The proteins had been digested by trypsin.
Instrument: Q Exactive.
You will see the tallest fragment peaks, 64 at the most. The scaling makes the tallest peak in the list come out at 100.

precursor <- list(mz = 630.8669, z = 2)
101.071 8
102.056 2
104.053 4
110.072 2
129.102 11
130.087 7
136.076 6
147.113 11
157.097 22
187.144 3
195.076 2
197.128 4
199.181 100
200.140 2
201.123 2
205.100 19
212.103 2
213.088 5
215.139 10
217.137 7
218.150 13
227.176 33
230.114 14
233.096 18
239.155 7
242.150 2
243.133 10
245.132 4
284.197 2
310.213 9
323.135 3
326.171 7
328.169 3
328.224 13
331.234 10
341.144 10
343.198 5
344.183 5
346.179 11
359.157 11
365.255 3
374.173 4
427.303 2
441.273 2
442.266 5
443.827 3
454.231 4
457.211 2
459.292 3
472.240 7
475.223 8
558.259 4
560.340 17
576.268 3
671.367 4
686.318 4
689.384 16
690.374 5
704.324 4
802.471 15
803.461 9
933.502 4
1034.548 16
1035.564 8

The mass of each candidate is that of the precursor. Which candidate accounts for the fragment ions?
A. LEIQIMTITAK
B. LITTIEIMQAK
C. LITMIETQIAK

C
For the b and y ions, the match counts are 3 for A, 6 for B and 11 for C.

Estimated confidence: 99%
Labelled peaks:
* 101.071 = Q immonium
* 102.056 = E immonium
* 104.053 = M immonium
* 129.102 = y1-18
* 130.087 = y1-17
* 147.113 = y1
* 187.144 = internal IT-28
* 197.128 = internal IT-18
* 199.181 = a2
* 200.140 = y2-18
* 201.123 = y2-17
* 205.100 = internal TM-28
* 212.103 = internal TQ-18
* 215.139 = internal IT
* 217.137 = internal MI-28
* 218.150 = y2
* 227.176 = b2
* 230.114 = internal TQ
* 233.096 = internal TM
* 242.150 = internal QI
* 243.133 = internal IE
* 245.132 = internal MI
* 310.213 = b3-18
* 326.171 = internal IET-18
* 328.169 = internal ITM-18
* 328.224 = b3
* 331.234 = y3
* 341.144 = internal ETQ-18
* 343.198 = internal TQI
* 344.183 = internal IET
* 346.179 = internal ITM
* 359.157 = internal ETQ
* 374.173 = internal MIE
* 442.266 = y4-17
* 459.292 = y4
* 472.240 = internal IETQ
* 475.223 = internal TMIE
* 560.340 = y5
* 671.367 = y6-18
* 689.384 = y6
* 802.471 = y7
* 933.502 = y8
* 1034.548 = y9